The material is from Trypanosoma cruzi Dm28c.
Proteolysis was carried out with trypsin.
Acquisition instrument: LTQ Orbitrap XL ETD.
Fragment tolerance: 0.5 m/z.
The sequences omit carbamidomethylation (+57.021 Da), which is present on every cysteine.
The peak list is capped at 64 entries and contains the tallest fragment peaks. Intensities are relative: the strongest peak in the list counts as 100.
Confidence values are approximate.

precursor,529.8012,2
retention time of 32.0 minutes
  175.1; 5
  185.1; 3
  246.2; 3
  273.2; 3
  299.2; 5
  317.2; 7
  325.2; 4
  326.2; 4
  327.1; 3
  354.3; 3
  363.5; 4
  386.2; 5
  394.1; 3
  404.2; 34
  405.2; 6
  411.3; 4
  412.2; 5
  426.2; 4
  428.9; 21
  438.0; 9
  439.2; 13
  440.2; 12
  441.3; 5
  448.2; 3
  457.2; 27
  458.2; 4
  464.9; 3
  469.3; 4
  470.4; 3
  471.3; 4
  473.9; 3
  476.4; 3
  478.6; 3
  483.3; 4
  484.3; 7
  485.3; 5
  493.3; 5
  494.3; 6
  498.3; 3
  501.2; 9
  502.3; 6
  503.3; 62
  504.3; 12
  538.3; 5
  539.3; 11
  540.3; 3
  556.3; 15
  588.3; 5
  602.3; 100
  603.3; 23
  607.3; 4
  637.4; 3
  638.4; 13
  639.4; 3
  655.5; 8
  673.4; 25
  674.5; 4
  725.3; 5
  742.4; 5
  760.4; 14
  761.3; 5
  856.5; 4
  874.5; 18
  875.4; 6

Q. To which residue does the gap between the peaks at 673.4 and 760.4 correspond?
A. Gap 87.0: serine (S), residue mass 87.0.

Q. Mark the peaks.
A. 175.1 = y1 | 246.2 = y2 | 317.2 = y3 | 404.2 = y4 | 503.3 = y5 | 602.3 = y6 | 673.4 = y7 | 760.4 = y8 | 874.5 = y9 | 438.0 = y9^2 | 185.1 = b2 | 457.2 = b5 | 556.3 = b6 | 428.9 = y9-H2O^2 | 439.2 = b5-H2O | 538.3 = b6-H2O | 539.3 = b6-NH3 | 637.4 = b7-H2O | 638.4 = b7-NH3 | 725.3 = b8-NH3 | 405.2 = y4+i | 458.2 = b5+i | 504.3 = y5+i | 540.3 = b6-NH3+i | 603.3 = y6+i | 639.4 = b7-NH3+i | 674.5 = y7+i | 761.3 = y8+i | 875.4 = y9+i

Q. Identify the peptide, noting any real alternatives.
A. LANSAVVSAAR (0.99)

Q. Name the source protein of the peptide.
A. Uncharacterized protein (C3747_1g233, A0A2V2XNI4), residues 33 to 43; the same sequence is also encoded elsewhere (other genes: 1).

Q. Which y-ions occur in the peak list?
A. y1, y2, y3, y4, y5, y6, y7, y8 and y9.

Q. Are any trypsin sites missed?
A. None.

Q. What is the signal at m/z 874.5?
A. At m/z 874.5: y9, corresponding to the last 9 residues (NSAVVSAAR), charge 1+.